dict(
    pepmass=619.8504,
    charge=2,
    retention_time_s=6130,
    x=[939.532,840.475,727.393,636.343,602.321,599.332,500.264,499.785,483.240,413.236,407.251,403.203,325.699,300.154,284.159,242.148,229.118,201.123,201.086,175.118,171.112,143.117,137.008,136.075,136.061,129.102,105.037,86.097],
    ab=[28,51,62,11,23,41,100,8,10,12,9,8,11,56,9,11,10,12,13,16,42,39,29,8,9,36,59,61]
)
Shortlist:
  VAEVLQVPPMR | high
Mods: none
Molecular formula: C55H95N15O15S
Explained intensity: 68%
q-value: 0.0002
Observed mass: 1237.686 Da
Peak annotations:
175.118  y1
500.264  y4
599.332  y5
727.393  y6
840.475  y7
171.112  b2
300.154  b3
483.240  y4-NH3
143.117  a2
201.086  AE internal
201.123  EV-CO internal
229.118  EV internal
242.148  LQ internal
413.236  AEVL internal
86.097  imm(L/I)

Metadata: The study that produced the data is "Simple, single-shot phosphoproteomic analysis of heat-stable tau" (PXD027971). Species in the dataset: Macaca mulatta and Rattus norvegicus. Heat-stable (boiled, high salt, beta-mercaptoethanol) brain lysate; DTT or TCEP reduction, iodoacetamide alkylation, trypsin digestion, C18 desalting; total or TiO2-enriched phosphopeptides; nanoAcquity C18 140 min gradient, Q Exactive Plus, top-20 DDA HCD. Sample conditions: material: dorsolateral prefrontal cortex; time: 7 years of age; age group: young; extract: heat-stable fraction, total lysate (unenriched). The peptides result from digestion with trypsin.